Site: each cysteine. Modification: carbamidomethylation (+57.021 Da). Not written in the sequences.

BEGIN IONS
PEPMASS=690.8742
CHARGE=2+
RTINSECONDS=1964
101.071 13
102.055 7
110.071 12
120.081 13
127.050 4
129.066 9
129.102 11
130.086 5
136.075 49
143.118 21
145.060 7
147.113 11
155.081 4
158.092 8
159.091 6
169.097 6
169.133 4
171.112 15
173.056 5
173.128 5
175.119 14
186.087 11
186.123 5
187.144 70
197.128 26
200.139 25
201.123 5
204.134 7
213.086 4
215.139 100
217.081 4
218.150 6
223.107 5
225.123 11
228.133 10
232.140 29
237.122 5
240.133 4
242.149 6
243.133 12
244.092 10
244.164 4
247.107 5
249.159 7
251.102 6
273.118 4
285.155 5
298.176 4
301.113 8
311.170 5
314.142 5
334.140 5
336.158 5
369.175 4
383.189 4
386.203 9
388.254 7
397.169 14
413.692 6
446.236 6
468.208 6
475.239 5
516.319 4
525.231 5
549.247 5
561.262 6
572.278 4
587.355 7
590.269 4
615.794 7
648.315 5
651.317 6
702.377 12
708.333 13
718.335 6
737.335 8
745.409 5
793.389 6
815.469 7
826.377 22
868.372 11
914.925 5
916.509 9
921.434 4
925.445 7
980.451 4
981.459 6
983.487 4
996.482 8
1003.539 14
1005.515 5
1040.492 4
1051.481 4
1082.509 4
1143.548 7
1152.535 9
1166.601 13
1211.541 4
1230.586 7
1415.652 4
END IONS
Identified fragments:
147.113 y1 +K
218.150 y2 +A
388.254 y4 +GI
587.355 y6 +AQ
702.377 y7 +D
916.509 y9 +TL
1003.539 y10 +S
1166.601 y11 +Y
215.139 b2 +TL
129.102 y1-H2O
130.086 y1-NH3
200.139 y2-H2O
201.123 y2-NH3
197.128 b2-H2O
187.144 a2
242.149 int. GIA
101.071 immonium Q
136.075 immonium Y
Candidate: TLYSTLDAQGIAK, probability 99%
Modified residues: none | Chemical formula: C61H101N15O21 | Calculated mass: 1379.7296 Da | Mass error: +3.0 ppm | Cleavages seen: 8 of 12 | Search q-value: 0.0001 | Stretches of unproven order: T1-L2, T5-L6, A8-Q9, G10-I11
Looks chimeric with: EINGAGINASFAVHQDVDGR [z=3] - y1 175.119, y2 232.140, b2 243.133, y4 446.236, y5 561.262, y7 826.377, y8 925.445, y9 996.482, y10 1143.548, y11 1230.586

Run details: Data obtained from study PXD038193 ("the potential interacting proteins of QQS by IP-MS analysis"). Sample from Arabidopsis thaliana. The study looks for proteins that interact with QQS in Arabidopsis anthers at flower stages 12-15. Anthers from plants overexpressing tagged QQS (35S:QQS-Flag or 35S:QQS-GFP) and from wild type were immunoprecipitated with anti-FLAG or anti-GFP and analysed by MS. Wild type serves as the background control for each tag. The sample: material: anthers; time: flower stage 12-15; genotype: QQS overexpression (35S:QQS-Flag); extract: anti-FLAG immunoprecipitation. Enzyme: trypsin. Acquired on LTQ with HCD.